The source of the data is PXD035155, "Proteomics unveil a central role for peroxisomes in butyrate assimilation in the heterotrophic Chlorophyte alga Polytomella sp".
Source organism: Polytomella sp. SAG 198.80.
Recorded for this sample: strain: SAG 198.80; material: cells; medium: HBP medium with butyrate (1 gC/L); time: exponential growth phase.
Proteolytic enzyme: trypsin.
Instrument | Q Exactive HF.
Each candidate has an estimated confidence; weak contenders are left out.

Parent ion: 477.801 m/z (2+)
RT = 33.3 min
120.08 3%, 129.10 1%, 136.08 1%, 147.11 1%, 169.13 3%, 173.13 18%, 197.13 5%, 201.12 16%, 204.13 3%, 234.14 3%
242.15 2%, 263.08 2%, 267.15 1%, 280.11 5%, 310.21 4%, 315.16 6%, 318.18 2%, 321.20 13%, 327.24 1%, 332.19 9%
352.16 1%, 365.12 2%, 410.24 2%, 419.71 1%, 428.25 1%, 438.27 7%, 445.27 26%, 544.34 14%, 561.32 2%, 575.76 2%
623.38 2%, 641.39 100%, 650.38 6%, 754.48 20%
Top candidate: SLLPVLQGK
Probability: 99%
Mods: none; Molecular formula: C44H79N11O12; Calculated monoisotopic mass: 953.5910 Da; Explained intensity: 87%; Order not fixed by the main ion series: S1-L2
Fragment assignments: y1-H2O+ 129.10, y1+ 147.11, int(PV-CO) 169.13, a2+ 173.13, int(PV) 197.13, b2+ 201.12, y2+ 204.13, int(LQ) 242.15, int(LPV) 310.21, y3-NH3+ 315.16, y6++ 321.20, y3+ 332.19, y4-NH3+ 428.25, int(PVLQ) 438.27, y4+ 445.27, y5+ 544.34, y6+ 641.39, y7+ 754.48